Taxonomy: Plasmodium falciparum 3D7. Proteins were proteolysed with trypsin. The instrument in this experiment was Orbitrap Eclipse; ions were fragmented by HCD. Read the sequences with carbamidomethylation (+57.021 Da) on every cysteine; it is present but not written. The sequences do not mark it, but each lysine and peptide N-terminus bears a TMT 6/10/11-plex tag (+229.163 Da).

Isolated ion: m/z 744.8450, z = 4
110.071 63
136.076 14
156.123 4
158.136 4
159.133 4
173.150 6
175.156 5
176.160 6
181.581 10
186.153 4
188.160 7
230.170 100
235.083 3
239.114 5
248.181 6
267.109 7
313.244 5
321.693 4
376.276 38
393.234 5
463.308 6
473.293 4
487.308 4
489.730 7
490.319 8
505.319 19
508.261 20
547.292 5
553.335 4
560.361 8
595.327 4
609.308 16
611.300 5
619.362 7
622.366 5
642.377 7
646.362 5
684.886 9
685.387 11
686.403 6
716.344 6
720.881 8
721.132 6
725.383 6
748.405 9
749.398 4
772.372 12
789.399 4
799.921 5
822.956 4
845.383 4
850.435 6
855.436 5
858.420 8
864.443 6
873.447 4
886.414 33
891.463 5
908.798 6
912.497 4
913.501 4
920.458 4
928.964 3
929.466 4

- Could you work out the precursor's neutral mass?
  2975.351 Da; that is (m/z − 1.00728) times 4.

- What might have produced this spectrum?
  YDTYNHEENDGS[Phospho]HKEENK
Estimated confidence: confident, 99%
Close rivals: none

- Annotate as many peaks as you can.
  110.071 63 immonium H
136.076 14 immonium Y
156.123 4 unknown
158.136 4 unknown
159.133 4 unknown
173.150 6 unknown
175.156 5 unknown
176.160 6 unknown
181.581 10 unknown
186.153 4 unknown
188.160 7 unknown
230.170 100 cleaved tag
235.083 3 unknown
239.114 5 unknown
248.181 6 unknown
267.109 7 unknown
313.244 5 unknown
321.693 4 unknown
376.276 38 y1
393.234 5 b1
463.308 6 unknown
473.293 4 y2-NH3
487.308 4 unknown
489.730 7 unknown
490.319 8 y2
505.319 19 unknown
508.261 20 b2
547.292 5 unknown
553.335 4 y5 2+
560.361 8 unknown
595.327 4 unknown
609.308 16 b3
611.300 5 unknown
619.362 7 y3
622.366 5 unknown
642.377 7 unknown
646.362 5 unknown
684.886 9 y8-H3PO4 2+
685.387 11 y8-H3PO4 2+ isotope
686.403 6 unknown
716.344 6 unknown
720.881 8 unknown
721.132 6 unknown
725.383 6 unknown
748.405 9 y4
749.398 4 unknown
772.372 12 b4
789.399 4 unknown
799.921 5 unknown
822.956 4 unknown
845.383 4 unknown
850.435 6 unknown
855.436 5 unknown
858.420 8 a5
864.443 6 unknown
873.447 4 unknown
886.414 33 b5
891.463 5 unknown
908.798 6 unknown
912.497 4 unknown
913.501 4 unknown
920.458 4 unknown
928.964 3 unknown
929.466 4 unknown

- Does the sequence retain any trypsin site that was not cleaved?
  Missed cleavages: 1; C-terminal to K14.

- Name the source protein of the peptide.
  Putative E3 ubiquitin-protein ligase protein PFF1365c (PFF1365c, C6KTB7), residues 3611 to 3628.